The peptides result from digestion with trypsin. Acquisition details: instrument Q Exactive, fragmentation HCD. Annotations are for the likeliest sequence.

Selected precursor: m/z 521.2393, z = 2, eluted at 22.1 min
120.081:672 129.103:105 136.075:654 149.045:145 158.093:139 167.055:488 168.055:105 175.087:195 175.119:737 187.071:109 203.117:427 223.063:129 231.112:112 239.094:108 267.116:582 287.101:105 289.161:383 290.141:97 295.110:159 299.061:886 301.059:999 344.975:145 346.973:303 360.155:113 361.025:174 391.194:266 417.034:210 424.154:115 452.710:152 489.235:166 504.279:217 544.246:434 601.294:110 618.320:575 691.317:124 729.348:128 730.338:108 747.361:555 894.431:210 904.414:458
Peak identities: y1 +R at 175.119 | y3 +TD at 391.194 | y4 +L at 504.279 | y5 +N at 618.320 | y6 +E at 747.361 | y7 +F at 894.431 | b2 +M[Oxidation]F at 295.110 | b3 +E at 424.154 | y1-NH3 at 158.093 | y5-NH3 at 601.294 | y6-H2O at 729.348 | y6-NH3 at 730.338 | b2-CH4SO at 231.112 | b3-CH4SO at 360.155 | a2 at 267.116 | prec-CH4SO^2 at 489.235 | F immonium at 120.081
Sequence: M[Oxidation]FENLTDR
Probability: 0.99
Molecular formula: C43H68N12O16S | Calculated monoisotopic mass: 1040.4597 Da | Share of listed intensity explained: 42% | Bonds covered: 6 of 7 | Observed mass: 1040.464 Da